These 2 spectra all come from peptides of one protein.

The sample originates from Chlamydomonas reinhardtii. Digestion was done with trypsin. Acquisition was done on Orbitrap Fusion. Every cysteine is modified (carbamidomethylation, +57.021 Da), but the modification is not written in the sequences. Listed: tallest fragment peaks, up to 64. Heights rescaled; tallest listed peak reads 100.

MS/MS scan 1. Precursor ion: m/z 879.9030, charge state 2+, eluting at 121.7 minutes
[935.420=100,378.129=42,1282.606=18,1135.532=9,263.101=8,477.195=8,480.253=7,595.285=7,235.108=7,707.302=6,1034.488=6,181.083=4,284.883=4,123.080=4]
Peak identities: 935.420 is y9 | 378.129 is b3 | 1282.606 is y12 | 1135.532 is y11 | 263.101 is b2 | 477.195 is b4 | 480.253 is y4 | 595.285 is y5 | 235.108 is a2 | 707.302 is b6-H2O | 1034.488 is y10
Match: DFDVFTVPAGDDTFGR
Conf.: 0.99

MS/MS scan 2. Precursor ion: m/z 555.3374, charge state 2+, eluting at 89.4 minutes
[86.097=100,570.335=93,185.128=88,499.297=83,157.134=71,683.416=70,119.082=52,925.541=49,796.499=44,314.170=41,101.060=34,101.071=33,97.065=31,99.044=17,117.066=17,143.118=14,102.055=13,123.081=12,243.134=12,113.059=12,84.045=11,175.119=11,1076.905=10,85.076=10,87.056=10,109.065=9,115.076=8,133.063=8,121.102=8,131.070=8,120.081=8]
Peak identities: 86.097 is imm(L/I) | 570.335 is y5 | 185.128 is b2 | 499.297 is y4 | 157.134 is a2 | 683.416 is y6 | 925.541 is y8 | 796.499 is y7 | 314.170 is b3 | 101.071 is imm(Q) | 102.055 is imm(E) | 243.134 is int(LE) | 84.045 is imm(E-H2O) | 175.119 is y1
Match: ALELLAPQVR
Conf.: 0.99

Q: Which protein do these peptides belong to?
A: Uncharacterized protein (CHLRE_10g419050v5, A0A2K3D909).

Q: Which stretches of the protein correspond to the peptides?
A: DFDVFTVPAGDDTFGR (206-221), ALELLAPQVR (655-664).

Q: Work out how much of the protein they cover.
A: 26 of the 803 residues, or 3%.